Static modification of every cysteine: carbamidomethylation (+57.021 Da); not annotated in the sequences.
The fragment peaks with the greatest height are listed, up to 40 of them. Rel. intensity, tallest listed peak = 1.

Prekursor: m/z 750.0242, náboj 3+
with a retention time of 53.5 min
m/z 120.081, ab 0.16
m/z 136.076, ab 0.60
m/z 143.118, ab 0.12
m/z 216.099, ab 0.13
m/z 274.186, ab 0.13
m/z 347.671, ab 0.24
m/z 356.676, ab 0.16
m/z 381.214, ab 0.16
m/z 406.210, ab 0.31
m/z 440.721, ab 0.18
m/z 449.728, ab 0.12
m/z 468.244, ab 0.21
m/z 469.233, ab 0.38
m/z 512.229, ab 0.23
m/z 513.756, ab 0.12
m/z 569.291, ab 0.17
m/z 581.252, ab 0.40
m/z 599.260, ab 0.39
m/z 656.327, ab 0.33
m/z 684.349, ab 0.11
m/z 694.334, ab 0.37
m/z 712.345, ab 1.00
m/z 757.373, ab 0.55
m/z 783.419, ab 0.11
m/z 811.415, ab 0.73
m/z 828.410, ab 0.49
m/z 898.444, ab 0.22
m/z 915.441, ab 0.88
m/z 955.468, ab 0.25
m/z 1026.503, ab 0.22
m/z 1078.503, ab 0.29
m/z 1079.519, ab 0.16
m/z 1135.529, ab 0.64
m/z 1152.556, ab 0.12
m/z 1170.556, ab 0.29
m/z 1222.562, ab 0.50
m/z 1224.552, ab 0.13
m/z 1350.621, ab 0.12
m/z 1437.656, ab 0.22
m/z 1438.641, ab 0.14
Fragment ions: Imm-F (120.081), Imm-Y (136.076), int(SGA) (216.099), b7-H2O++ (347.671), b7++ (356.676), y3 (381.214), b8++ (406.210), b9-H2O++ (440.721), b9++ (449.728), y4 (468.244), b10-H2O++ (469.233), b5 (512.229), b11++ (513.756), y5 (569.291), b6-H2O (581.252), b6 (599.260), y6 (656.327), a7 (684.349), b7-H2O (694.334), b7 (712.345), y7 (757.373), a8 (783.419), b8 (811.415), y8 (828.410), b9 (898.444), y9 (915.441), b10 (955.468), b11 (1026.503), y10 (1078.503), y11 (1135.529), b13-H2O (1152.556), b13 (1170.556), y12 (1222.562), y14 (1350.621), y15 (1437.656)
Candidate sequences: {"HGSMVSLVSGASGYSATSTSSFK": 0.99}
Molecular formula: C95H150N26O35S | Precursor mass error: +1.3 ppm | Intensity explained: 94% | Protein match: Ceramide transfer protein (CERT1, Q9Y5P4) | Position in protein: 130-152 | Protein's organism: Homo sapiens | Neutral mass: 2247.051 Da | Residues whose order the peaks leave open: H1-V5, S21-K23

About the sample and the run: Sample source (organism): Homo sapiens. The peptides result from digestion with trypsin. The fragments were produced by HCD.